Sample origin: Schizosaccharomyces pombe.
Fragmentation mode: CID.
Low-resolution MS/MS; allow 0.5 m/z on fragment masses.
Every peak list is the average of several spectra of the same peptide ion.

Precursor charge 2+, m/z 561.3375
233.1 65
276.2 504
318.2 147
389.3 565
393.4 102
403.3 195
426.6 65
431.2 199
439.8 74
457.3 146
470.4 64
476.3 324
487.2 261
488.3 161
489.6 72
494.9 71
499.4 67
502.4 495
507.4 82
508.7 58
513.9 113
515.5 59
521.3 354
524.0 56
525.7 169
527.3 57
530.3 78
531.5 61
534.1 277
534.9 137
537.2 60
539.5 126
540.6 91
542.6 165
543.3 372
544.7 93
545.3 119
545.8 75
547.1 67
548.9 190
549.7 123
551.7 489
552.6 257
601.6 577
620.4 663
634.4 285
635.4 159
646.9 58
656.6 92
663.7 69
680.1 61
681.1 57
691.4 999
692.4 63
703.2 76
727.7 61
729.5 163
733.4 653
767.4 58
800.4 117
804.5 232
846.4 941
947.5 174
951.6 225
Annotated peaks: 276.2 = y2 +TR | 389.3 = y3 +I | 502.4 = y4 +L | 601.6 = y5 +V | 729.5 = y6 +Q | 800.4 = y7 +A | 457.3 = y8^2 +I | 521.3 = b5 | 620.4 = b6 +V | 733.4 = b7 +L | 846.4 = b8 +I | 947.5 = b9 +T
Top candidate: Q(pyro)PIAQVLITR 0.99
Modified residues: cyclisation to pyroglutamate on Q1 | Monoisotopic mass: 1120.6604 Da | Cleavages seen: 8 of 9 | From protein: Probable glutamate 5-kinase (SPAC17H9.13c, O13810) | Order not shown by the fragments: Q1-P2